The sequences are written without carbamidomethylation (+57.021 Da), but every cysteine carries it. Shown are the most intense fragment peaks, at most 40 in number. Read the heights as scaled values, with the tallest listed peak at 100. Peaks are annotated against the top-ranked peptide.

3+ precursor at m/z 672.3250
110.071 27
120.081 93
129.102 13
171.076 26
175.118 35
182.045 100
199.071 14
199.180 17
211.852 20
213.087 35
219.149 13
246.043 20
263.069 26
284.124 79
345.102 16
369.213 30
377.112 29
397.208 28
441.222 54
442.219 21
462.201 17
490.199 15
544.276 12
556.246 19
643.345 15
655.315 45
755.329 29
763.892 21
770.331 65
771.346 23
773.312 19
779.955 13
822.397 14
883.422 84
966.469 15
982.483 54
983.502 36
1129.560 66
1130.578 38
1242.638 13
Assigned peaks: 175.12 y1 +R, 441.22 y3 +HE, 556.25 y4 +D, 655.32 y5 +V, 770.33 y6 +D, 883.42 y7 +I, 442.22 y7 2+, 982.48 y8 +V, 1129.56 y9 +F, 1242.64 y10 +L, 263.07 b2 +DM(ox), 377.11 b4 +GG, 490.20 b5 +L, 773.31 b8 +PDA, 199.07 b2-CH4SO, 822.40 b9-CH4SO, 462.20 a5, 213.09 int. PD, 284.12 int. PDA, 397.21 int. LPDA, 544.28 int. PDALF, 643.35 int. PDALFV, 110.07 Imm-H, 120.08 Imm-F
Putative peptide: DM(ox)GGLPDALFVIDVDHER
Reliability: secure
Could also be: none found
Modifications: oxidation on M2; Theoretical neutral mass: 2013.9466 Da; Intensity explained: 67%; Cleavages seen: 12 of 17; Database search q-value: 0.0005; Residues the ladder does not order: D1-M2, P6-A8, H16-E17

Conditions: Digestion of the proteins employed trypsin.